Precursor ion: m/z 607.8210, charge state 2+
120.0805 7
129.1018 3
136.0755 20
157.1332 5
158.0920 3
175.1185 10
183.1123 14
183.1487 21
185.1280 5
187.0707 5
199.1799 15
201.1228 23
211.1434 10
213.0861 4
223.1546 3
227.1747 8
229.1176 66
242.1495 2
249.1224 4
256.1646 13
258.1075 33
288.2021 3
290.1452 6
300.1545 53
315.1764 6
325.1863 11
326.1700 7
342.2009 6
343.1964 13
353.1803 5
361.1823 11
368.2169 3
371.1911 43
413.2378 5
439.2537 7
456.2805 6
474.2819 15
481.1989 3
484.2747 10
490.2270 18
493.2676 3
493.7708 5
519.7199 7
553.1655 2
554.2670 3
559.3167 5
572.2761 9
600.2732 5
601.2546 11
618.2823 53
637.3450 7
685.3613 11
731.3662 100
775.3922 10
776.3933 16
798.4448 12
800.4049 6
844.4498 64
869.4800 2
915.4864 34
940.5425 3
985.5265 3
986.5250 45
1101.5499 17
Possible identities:
- LDAALLQEAS(+27.99)R | highly likely
Modifications: formylation on S10
Chemical formula: C51H87N15O19
Calculated monoisotopic mass: 1213.6303 Da
Precursor error: -2.3 ppm
Intensity explained: 73%
Backbone bonds with an ion: 10 of 10
Source protein: Dolichyl-diphosphooligosaccharide--protein glycosyltransferase subunit SWP1 (SWP1, Q02795)
Species: Saccharomyces cerevisiae
Residues the ladder does not order: none
Labelled peaks: 157.1332 is int(AL-CO); 158.0920 is y1-NH3; 175.1185 is y1; 185.1280 is int(AL); 187.0707 is int(DA); 199.1799 is int(LL-CO); 201.1228 is a2; 227.1747 is int(LL); 229.1176 is b2; 242.1495 is int(LQ); 256.1646 is int(AAL); 258.1075 is int(QE); 290.1452 is y2; 300.1545 is b3; 343.1964 is a4; 353.1803 is b4-H2O; 361.1823 is y3; 371.1911 is b4; 456.2805 is a5; 484.2747 is b5; 490.2270 is y4; 493.7708 is y9^2+; 600.2732 is y5-H2O; 601.2546 is y5-NH3; 618.2823 is y5; 731.3662 is y6; 844.4498 is y7; 915.4864 is y8; 986.5250 is y9; 1101.5499 is y10

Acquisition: The biological material was derived from Saccharomyces cerevisiae. The digestion used trypsin. The mass spectrometer used was Q Exactive, with HCD as the fragmentation method.